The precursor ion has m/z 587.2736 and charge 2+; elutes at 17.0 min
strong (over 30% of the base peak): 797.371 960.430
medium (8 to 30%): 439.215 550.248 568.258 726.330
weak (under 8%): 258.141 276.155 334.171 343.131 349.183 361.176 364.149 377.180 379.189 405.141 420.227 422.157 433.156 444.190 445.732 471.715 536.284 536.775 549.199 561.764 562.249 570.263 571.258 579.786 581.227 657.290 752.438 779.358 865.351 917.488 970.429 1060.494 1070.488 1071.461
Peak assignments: 276.155: y2 +EK | 439.215: y3 +Y | 568.258: y4 +E | 726.330: y6 +SA | 797.371: y7 +A | 960.430: y8 +Y | 377.180: b3 +NVY | 258.141: y2-H2O | 550.248: y4-H2O | 779.358: y7-H2O | 471.715: y8-H2O 2+ | 349.183: a3 | 364.149: internal AEY | 422.157: internal EYE
Hits:
1) NVYASAEYEK (almost certain, 99%)
Modified residues: none
Formula: C52H76N12O19
Monoisotopic mass: 1172.5350 Da
Precursor mass error: -2.0 ppm
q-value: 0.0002
Protein match: TonB-dependent outer membrane receptor ChvT (chvT, A0A0H3CCA6)
Organism: Caulobacter vibrioides
Precursor neutral mass: 1172.533 Da
Termini: one end was not made by the enzyme
Order taken from the database: N1-V2, S5-A6, E9-K10

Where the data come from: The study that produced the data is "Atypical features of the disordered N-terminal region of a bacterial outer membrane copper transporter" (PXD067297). Species of origin: Caulobacter vibrioides NA1000. Sample conditions: strain: NA1000; medium: PYE. For digestion, trypsin was used. The experiment used timsTOF Pro as its mass spectrometer.